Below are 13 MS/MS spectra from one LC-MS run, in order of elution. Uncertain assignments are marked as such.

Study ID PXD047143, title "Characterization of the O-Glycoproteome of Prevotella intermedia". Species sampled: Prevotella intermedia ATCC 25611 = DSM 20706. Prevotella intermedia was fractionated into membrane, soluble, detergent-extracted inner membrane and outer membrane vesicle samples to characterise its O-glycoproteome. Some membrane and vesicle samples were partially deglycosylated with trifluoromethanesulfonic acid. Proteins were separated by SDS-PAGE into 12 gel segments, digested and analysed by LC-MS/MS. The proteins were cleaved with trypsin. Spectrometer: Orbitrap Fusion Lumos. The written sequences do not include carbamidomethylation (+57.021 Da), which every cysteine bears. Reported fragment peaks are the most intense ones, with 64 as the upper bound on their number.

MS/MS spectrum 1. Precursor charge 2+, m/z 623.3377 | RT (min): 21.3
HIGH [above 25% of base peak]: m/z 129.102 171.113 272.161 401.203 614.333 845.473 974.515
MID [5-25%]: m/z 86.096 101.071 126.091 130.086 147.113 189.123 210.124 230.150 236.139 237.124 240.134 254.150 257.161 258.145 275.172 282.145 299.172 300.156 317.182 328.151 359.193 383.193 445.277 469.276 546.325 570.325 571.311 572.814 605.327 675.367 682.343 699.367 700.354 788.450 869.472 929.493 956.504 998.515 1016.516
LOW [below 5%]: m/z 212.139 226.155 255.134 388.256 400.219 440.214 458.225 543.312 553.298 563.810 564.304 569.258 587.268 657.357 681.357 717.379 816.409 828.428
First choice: (+42.01)-TKEGLETGLQK (85%); alternatively TK(+42.01)EGLETGLQK (5%)
Too few site-determining ions to place the modification firmly.
Peak labels under the best match: imm. L/I (86.096); imm. Q (101.071); y1-H2O (129.102); y1-NH3 (130.086); y1 (147.113); GL internal (171.113); b2-H2O (254.150); b2-NH3 (255.134); y2-H2O (257.161); y2-NH3 (258.145); b2 (272.161); y2 (275.172); EGL-H2O internal (282.145); GLQ internal (299.172); EGL internal (300.156); b3-H2O (383.193); y3 (388.256); TGLQ internal (400.219); b3 (401.203); b4-H2O (440.214); y4 (445.277); b4 (458.225); a5 (543.312); y5 (546.325); b5-H2O (553.298); b5 (571.311); p-H2O(2+) (614.333); y6-H2O (657.357); y6 (675.367); b6-H2O (682.343); b6 (700.354); y7 (788.450); y8 (845.473); y9-H2O (956.504); y9 (974.515)

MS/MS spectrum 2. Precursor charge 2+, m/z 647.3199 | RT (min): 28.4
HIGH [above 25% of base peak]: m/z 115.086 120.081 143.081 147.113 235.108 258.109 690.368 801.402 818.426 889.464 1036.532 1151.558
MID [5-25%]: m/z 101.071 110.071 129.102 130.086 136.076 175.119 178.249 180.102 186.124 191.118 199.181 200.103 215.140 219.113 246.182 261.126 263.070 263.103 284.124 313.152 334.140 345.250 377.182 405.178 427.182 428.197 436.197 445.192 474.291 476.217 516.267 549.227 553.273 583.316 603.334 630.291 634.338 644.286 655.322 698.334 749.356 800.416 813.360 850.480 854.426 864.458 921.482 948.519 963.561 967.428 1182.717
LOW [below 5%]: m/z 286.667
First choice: AADFAQSEEVVK (99%)
Peak labels: imm. Q (101.071); a2 (115.086); imm. F (120.081); y1-H2O (129.102); y1-NH3 (130.086); b2 (143.081); y1 (147.113); FA-CO internal (191.118); AQ internal (200.103); FA internal (219.113); DF-CO internal (235.108); y2 (246.182); b3 (258.109); DF internal (263.103); ADF internal (334.140); y3 (345.250); a4 (377.182); b4 (405.178); SEEV internal (445.192); y4 (474.291); b5 (476.217); y5 (603.334); y6 (690.368); y7-H2O (800.416); y7-NH3 (801.402); y7 (818.426); y8 (889.464); y9 (1036.532); y10 (1151.558)

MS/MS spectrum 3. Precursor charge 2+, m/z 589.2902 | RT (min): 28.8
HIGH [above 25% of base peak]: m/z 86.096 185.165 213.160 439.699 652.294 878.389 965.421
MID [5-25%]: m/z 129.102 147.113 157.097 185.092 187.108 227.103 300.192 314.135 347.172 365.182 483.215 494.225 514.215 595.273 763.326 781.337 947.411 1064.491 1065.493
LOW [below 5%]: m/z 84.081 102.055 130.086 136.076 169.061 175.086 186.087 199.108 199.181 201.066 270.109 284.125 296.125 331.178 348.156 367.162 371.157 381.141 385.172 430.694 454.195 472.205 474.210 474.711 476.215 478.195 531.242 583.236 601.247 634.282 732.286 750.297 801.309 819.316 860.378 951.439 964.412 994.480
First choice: IVSPEGTEW(+31.99)K (90%)
Peak labels: imm. K-NH3 (84.081); imm. L/I (86.096); imm. E (102.055); y1-H2O (129.102); y1-NH3 (130.086); y1 (147.113); SP-CO internal (157.097); SP internal (185.092); a2 (185.165); VS internal (187.108); PE-CO internal (199.108); b2 (213.160); PE internal (227.103); PEG internal (284.125); SPE-H2O internal (296.125); b3 (300.192); SPE internal (314.135); y2-H2O (347.172); y2-NH3 (348.156); y2 (365.182); SPEG internal (371.157); PEGT internal (385.172); y7-H2O(2+) (430.694); y7(2+) (439.699); y8-H2O(2+) (474.210); y3-H2O (476.215); y8(2+) (483.215); y3 (494.225); PEGTE internal (514.215); y4 (595.273); y5-H2O (634.282); y5 (652.294); PEGTEW(+31.99) internal (732.286); y6-H2O (763.326); y6 (781.337); y7-H2O (860.378); y7 (878.389); y8-H2O (947.411); y8 (965.421); y9 (1064.491); y9 isotope (1065.493)

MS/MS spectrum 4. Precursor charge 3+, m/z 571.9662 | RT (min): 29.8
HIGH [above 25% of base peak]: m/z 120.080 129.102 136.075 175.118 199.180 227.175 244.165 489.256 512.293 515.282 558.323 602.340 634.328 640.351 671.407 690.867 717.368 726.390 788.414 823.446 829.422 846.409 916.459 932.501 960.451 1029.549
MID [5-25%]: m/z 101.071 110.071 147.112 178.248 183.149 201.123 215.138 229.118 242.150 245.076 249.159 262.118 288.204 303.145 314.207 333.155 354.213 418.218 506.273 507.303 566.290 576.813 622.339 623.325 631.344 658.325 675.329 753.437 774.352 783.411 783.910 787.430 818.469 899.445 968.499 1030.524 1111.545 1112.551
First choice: RFNAIDENLQSHLR selected as M+1 (99%)
Peak labels: imm. Q (101.071); imm. H (110.071); imm. F (120.080); y1 (175.118); y2 (288.204); FNA internal (333.155); b3 (418.218); b4 (489.256); y4 (512.293); b5 (602.340); y5-H2O (622.339); y5-NH3 (623.325); y5 (640.351); b6 (717.368); y6 (753.437); b7 (846.409); b8 (960.451); y9 (1111.545); y9 isotope (1112.551)

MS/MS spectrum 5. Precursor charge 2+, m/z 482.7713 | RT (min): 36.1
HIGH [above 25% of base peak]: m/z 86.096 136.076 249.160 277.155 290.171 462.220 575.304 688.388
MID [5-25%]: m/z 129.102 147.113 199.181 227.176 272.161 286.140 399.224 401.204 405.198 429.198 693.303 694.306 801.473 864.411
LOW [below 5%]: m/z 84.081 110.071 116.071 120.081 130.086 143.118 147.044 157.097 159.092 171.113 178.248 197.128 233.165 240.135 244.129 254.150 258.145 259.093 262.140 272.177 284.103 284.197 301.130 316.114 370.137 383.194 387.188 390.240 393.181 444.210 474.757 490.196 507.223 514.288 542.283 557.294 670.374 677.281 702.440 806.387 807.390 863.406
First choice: YLILGDE(+14.02)K (90%)
Peak labels: imm. K-NH3 (84.081); imm. L/I (86.096); y1-H2O (129.102); y1-NH3 (130.086); imm. Y (136.076); LG-CO internal (143.118); y1 (147.113); LG internal (171.113); LI-CO internal (199.181); LI internal (227.176); a2 (249.160); DE(+14.02) internal (259.093); y2-H2O (272.161); b2 (277.155); ILG internal (284.197); LGD internal (286.140); y2 (290.171); GDE(+14.02) internal (316.114); y3-H2O (387.188); b3 (390.240); ILGD internal (399.224); y3 (405.198); LGDE(+14.02) internal (429.198); y4-H2O (444.210); y4 (462.220); y5-H2O (557.294); y5 (575.304); y6-H2O (670.374); y6 (688.388); y7 (801.473)

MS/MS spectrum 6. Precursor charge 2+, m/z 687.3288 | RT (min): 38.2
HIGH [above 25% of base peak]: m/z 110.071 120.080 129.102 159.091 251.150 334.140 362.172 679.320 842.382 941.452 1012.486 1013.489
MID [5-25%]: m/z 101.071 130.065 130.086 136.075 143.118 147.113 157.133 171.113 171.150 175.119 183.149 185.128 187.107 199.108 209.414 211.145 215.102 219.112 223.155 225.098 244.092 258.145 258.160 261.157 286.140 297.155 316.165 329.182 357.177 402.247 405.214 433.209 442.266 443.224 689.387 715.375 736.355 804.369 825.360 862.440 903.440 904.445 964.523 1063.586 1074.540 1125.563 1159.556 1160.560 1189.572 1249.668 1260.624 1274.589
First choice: VDFAVYNM(+31.99)GGIR (90%)
Peak labels: imm. F (120.080); imm. Y (136.075); AV-CO internal (143.118); AV internal (171.113); y1 (175.119); a2 (187.107); b2 (215.102); FA internal (219.112); DFA internal (334.140); b3 (362.172); y4 (402.247); a4 (405.214); b4 (433.209); y6 (679.320); y7-NH3 (825.360); y7 (842.382); y8 (941.452); y9 (1012.486); y9 isotope (1013.489); y10 (1159.556); y11 (1274.589)

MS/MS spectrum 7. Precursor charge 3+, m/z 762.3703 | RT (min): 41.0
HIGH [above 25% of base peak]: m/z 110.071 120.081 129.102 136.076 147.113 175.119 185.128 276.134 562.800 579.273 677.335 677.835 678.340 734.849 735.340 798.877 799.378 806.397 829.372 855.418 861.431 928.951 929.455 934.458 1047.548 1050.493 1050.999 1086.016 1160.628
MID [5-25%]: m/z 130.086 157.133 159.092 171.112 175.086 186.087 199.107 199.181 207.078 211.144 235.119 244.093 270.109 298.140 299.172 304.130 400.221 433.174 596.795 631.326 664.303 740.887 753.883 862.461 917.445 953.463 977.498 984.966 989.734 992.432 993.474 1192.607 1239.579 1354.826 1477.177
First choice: IANEFLQDNDMIVYTEGRR selected as M+1 (98%)
Peak labels: imm. F (120.081); imm. Y (136.076); a2 (157.133); y1 (175.119); b2 (185.128); b3 (299.172); y9(2+) (562.800); y11(2+) (677.335); y11(2+) isotope (677.835); y11(2+) 2nd isotope (678.340); y12(2+) (734.849); y13(2+) (798.877); y13(2+) isotope (799.378); y14(2+) (855.418); y7-H2O (862.461); y15(2+) (928.951); y15(2+) isotope (929.455); y16-NH3(2+) (984.966); y16(2+) (993.474); y17(2+) (1050.493); y17(2+) isotope (1050.999); y18(2+) (1086.016)

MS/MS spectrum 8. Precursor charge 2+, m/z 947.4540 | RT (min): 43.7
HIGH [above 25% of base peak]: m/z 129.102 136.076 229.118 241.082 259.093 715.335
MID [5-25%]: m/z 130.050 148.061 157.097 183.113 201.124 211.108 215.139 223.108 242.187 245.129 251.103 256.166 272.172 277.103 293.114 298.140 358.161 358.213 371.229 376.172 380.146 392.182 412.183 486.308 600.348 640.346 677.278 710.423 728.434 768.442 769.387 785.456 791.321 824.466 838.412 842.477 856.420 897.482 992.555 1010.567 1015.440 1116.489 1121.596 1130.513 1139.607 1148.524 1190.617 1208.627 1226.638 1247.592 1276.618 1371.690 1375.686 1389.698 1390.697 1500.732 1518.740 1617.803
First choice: ELKPFLGGPAESYEVEE (90%)
Peak labels: y1-H2O (130.050); imm. Y (136.076); y1 (148.061); a2 (215.139); y2-H2O (259.093); y2 (277.103); PAE internal (298.140); y3-H2O (358.161); PFL internal (358.213); b3 (371.229); y3 (376.172); ESY internal (380.146); YEV internal (392.182); LKPF internal (486.308); PAESYE internal (677.278); b6-H2O (710.423); b6 (728.434); b7 (785.456); b8-H2O (824.466); b8 (842.477); b10-H2O (992.555); b10 (1010.567); b11-H2O (1121.596); b11 (1139.607); b12-H2O (1208.627); b12 (1226.638); b13-H2O (1371.690); b13 (1389.698); b13 isotope (1390.697); b14-H2O (1500.732); b14 (1518.740); b15 (1617.803)

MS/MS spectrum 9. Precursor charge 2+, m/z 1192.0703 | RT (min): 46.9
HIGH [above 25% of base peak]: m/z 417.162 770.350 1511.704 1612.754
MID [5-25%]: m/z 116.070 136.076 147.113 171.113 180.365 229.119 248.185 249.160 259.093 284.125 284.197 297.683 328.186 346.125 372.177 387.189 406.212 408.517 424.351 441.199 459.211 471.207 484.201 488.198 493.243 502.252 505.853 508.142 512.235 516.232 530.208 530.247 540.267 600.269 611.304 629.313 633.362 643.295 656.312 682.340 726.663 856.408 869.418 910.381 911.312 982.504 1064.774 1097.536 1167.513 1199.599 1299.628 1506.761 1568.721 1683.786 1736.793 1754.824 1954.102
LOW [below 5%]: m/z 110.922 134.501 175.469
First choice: ASE(+14.02)DLVAATPDTTDLVNYSGAMK (85%); alternatively none of these (15%)
Peak labels: imm. Y (136.076); y1 (147.113); VA internal (171.113); DL internal (229.119); E(+14.02)D internal (259.093); b3-H2O (284.125); LVA internal (284.197); DLV internal (328.186); SE(+14.02)D internal (346.125); E(+14.02)DL internal (372.177); y4 (406.212); b4 (417.162); SE(+14.02)DL internal (459.211); y5 (493.243); a5 (502.252); b5-H2O (512.235); PDTTD internal (530.208); b5 (530.247); b6-H2O (611.304); b6 (629.313); PDTTDL internal (643.295); y6 (656.312); b7-H2O (682.340); y7 (770.350); y8 (869.418); y9 (982.504); y10 (1097.536); y12 (1299.628); y14 (1511.704); y15 (1612.754); y16 (1683.786); y17 (1754.824)

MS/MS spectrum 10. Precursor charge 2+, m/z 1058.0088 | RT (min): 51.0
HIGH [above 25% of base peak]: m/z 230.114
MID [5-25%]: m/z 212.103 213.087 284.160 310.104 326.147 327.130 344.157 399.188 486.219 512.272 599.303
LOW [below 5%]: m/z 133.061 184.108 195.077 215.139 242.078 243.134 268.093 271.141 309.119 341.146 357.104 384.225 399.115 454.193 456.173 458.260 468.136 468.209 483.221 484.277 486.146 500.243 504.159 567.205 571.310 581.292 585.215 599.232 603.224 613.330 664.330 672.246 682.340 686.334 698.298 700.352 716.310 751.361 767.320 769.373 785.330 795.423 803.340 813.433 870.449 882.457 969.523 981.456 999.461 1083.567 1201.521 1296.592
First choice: IEDDGSVSPVSDISTLGVNPN (99%)
Peak labels: y1 (133.061); y2-H2O (212.103); y2-NH3 (213.087); a2 (215.139); y2 (230.114); b2 (243.134); GVN internal (271.141); VSP internal (284.160); y3-H2O (326.147); y3-NH3 (327.130); y3 (344.157); LGVN internal (384.225); PVSD internal (399.188); y5-NH3 (483.221); y5 (500.243); PVSDI internal (512.272); b6-H2O (599.232); PVSDIS internal (599.303); y6 (613.330); b7-H2O (698.298); b7 (716.310); b8-H2O (785.330); b8 (803.340); b10-H2O (981.456); b10 (999.461); b12 (1201.521); b13-H2O (1296.592)

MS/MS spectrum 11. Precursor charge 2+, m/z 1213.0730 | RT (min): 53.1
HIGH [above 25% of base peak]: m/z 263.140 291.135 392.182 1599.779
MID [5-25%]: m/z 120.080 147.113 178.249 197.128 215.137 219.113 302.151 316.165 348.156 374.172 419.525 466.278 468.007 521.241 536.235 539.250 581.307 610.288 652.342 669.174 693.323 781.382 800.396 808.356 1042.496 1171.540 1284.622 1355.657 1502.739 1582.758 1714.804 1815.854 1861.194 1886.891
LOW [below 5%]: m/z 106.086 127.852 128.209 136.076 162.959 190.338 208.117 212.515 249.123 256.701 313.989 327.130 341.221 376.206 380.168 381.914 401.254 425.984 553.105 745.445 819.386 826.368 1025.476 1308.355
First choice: (+26.02)-TYTFATDPFAIENFEADKYR (85%); alternatively none of these (15%)
Peak labels: imm. F (120.080); imm. Y (136.076); FA internal (219.113); TF internal (249.123); a2 (263.140); b2 (291.135); PFA internal (316.165); FEA internal (348.156); b3-H2O (374.172); b3 (392.182); y3 (466.278); b4-H2O (521.241); b4 (539.250); y4 (581.307); b5 (610.288); y5 (652.342); b6-H2O (693.323); y6 (781.382); y13(2+) (800.396); b7-H2O (808.356); b7 (826.368); y8-NH3 (1025.476); y8 (1042.496); y9 (1171.540); y10 (1284.622); y11 (1355.657); y12 (1502.739); y13-NH3 (1582.758); y13 (1599.779); y14 (1714.804); y15 (1815.854); y16 (1886.891)

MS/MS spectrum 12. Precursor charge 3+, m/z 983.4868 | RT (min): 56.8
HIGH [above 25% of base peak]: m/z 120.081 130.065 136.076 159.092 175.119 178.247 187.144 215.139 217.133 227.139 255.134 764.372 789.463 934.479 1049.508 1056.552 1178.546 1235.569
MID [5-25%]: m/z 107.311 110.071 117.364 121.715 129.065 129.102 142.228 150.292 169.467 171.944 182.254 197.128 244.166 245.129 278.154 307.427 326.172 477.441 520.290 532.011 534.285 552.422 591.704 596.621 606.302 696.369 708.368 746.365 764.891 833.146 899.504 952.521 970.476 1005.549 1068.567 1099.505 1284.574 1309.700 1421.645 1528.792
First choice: ELPFLFAHTPGVFAWGEN(+0.98)GLGTGTAAMR (90%)
Peak labels: imm. H (110.071); imm. F (120.081); imm. W (159.092); y1 (175.119); a2 (215.139); PF-CO internal (217.133); PF internal (245.129); y6 (606.302); y8-H2O (746.365); y8 (764.372); y10 (934.479); y11 (1049.508); b9 (1056.552); y12 (1178.546); y13 (1235.569); b12 (1309.700); y14 (1421.645)

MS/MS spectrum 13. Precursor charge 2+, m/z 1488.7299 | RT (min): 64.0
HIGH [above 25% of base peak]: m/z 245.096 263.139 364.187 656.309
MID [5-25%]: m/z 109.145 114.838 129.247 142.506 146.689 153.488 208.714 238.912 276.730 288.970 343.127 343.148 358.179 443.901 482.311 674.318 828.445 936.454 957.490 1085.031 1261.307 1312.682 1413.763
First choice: VGLTVTEQELQNVLNEGTDPM(+15.99)LSQTPF (60%); alternatively none of these (40%)
Peak labels: y2 (263.139); PM(+15.99)L internal (358.179); y3 (364.187); PM(+15.99)LSQT internal (674.318); b8 (828.445); y8 (936.454); b9 (957.490); b12 (1312.682)